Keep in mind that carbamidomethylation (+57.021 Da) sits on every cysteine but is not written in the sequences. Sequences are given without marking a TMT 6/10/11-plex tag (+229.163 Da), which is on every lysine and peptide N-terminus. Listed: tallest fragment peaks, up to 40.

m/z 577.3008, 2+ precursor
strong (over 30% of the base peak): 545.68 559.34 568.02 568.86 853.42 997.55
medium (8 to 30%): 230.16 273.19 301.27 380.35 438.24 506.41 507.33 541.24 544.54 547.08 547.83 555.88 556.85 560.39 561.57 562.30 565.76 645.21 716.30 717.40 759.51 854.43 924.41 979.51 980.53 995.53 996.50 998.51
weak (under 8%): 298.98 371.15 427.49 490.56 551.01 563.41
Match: AHASYYGR
How sure: high
Mods: only the fixed ones
Chemical formula: C49[13C]4H77N14[15N]O14
Intensity explained: 30%
Order taken from the database: Y6-G7
Annotation: a1 273.19, b4 2+ 298.98, b1 301.27, b5-H2O 2+ 371.15, b5 2+ 380.35, y7 2+ 427.49, b2 438.24, b7 2+ 490.56, y4-NH3 541.24, prec-H2O 2+ 568.02, y5 645.21, y6 716.30, y6 13C 717.40, b5 759.51, y7 853.42, y7 13C 854.43, b7 979.51

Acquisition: The sample originates from Homo sapiens. Digest: trypsin. Mass spectrometer: Orbitrap Fusion. Fragmentation method: CID. The fragment scans are low resolution (about ±0.5 m/z).